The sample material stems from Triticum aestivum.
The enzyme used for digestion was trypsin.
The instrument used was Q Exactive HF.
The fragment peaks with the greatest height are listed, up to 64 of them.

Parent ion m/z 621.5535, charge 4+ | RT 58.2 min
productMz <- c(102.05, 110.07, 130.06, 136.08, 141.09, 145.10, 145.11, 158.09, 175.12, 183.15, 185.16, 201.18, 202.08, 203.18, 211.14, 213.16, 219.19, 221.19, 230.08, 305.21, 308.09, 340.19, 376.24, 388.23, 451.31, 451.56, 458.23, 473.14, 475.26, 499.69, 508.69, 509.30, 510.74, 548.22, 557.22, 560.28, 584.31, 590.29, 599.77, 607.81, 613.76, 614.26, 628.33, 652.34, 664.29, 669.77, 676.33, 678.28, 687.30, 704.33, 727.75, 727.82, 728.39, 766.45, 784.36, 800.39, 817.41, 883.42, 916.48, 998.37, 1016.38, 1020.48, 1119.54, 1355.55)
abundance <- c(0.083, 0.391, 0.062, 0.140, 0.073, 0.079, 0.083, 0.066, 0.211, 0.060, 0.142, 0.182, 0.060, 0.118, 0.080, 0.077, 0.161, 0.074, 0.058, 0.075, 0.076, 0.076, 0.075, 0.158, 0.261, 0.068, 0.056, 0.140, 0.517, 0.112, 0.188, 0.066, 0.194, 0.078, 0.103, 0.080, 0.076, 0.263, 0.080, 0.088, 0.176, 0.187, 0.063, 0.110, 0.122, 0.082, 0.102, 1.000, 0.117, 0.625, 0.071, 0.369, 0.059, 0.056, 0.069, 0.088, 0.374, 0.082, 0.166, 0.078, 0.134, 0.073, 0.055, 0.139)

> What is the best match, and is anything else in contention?
1. C(mmts)WHGRENSPLEVIVINDSGGVR: high, 99%

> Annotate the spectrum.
{"Imm-E": 102.05, "Imm-H": 110.07, "y1-NH3": 158.09, "y1": 175.12, "PL-CO internal": 183.15, "VI-CO internal": 185.16, "NS internal": 202.08, "PL internal": 211.14, "VI internal": 213.16, "ND internal": 230.08, "a2": 308.09, "PLE internal": 340.19, "y4": 388.23, "y5-NH3": 458.23, "b3": 473.14, "y5": 475.26, "b8-H2O++": 499.69, "b8++": 508.69, "b9-H2O++": 548.22, "b9++": 557.22, "y6": 590.29, "b10++": 613.76, "b10++ iso1": 614.26, "b11-NH3++": 669.77, "b11++": 678.28, "y7-NH3": 687.30, "y7": 704.33, "b12++": 727.82, "b13++": 784.36, "y8-NH3": 800.39, "y8": 817.41, "y9": 916.48, "b8-H2O": 998.37, "b8": 1016.38, "b11": 1355.55}

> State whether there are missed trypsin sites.
1; cleavage was missed after R5.

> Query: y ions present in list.
y1, y4, y5, y6, y7, y8 and y9.

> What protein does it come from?
Glyceraldehyde-3-phosphate dehydrogenase (LOC123098850, A0A3B6JMT4), residues 95 to 116 (other genes whose proteins hold it: 2).